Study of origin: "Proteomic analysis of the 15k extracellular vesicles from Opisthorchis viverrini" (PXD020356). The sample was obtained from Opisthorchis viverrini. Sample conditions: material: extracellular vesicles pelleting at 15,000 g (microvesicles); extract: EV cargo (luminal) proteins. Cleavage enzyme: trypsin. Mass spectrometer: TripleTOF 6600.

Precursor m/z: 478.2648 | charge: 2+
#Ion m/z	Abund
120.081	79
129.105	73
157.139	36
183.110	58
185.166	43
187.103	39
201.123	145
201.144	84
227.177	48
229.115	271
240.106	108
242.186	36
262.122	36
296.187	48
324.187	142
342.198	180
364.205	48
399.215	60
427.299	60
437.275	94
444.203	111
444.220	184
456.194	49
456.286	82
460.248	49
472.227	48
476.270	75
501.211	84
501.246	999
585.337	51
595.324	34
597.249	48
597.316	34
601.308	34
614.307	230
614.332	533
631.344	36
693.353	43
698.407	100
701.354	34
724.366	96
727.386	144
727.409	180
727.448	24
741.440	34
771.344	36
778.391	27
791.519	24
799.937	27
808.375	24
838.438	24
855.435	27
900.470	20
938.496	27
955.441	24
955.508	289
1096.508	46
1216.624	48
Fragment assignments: [(501.246, "y5"), (614.332, "y6"), (229.115, "b2"), (444.220, "y4"), (342.198, "b3"), (727.409, "y7"), (201.123, "a2"), (324.187, "b3-18"), (437.275, "b4-18"), (227.177, "IL internal"), (364.205, "y7^2")]
Candidate: EVILGPGDR (prob. 0.98)
Modifications: none; Mass error: +1.7 ppm; Bonds covered: 4 of 8; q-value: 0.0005; Protein match: Uncharacterized protein (T265_07132, A0A074ZDL6); Residues: 70-78; Organism: Opisthorchis viverrini